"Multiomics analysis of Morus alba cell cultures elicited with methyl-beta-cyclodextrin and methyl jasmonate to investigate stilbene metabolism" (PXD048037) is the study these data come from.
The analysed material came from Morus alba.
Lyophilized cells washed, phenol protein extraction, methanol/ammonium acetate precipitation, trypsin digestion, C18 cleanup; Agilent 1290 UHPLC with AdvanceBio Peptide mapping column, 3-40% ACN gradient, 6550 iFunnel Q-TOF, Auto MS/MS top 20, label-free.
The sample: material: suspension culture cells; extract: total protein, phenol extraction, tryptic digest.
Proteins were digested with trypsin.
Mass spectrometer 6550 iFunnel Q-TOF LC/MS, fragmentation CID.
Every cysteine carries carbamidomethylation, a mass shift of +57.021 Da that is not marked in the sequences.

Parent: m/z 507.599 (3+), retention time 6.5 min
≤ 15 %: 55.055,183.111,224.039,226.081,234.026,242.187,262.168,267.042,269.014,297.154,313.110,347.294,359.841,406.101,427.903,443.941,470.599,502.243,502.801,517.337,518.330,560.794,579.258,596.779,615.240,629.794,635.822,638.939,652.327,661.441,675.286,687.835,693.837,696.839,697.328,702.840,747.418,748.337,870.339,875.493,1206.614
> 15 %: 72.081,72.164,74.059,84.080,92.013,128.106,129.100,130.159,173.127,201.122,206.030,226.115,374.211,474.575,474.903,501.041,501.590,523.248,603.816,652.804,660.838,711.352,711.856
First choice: VTNSEDKTELKEK
How sure: 0.99
Other candidates: none found
Modified residues: none; Calculated mass: 1519.7730 Da; Matched intensity: 56%; Cleavages seen: 6 of 12; Measured neutral mass: 1519.775 Da
Peak annotations: 74.06 [y1++]; 517.34 [y4]; 747.42 [y6]; 374.21 [y6++]; 1206.61 [y10]; 603.82 [y10++]; 660.84 [y11++]; 711.35 [y12++]; 474.58 [y12+++]; 201.12 [b2]; 687.84 [b12++]; 129.10 [y1-H2O]; 652.33 [y11-NH3++]; 702.84 [y12-NH3++]; 183.11 [b2-H2O]; 297.15 [b3-H2O]; 173.13 [a2]; 501.59 [p-H2O+++]; 242.19 [internal LK]; 72.08 [immonium V]; 84.08 [immonium K-NH3]; 711.86 [y12++ M+1]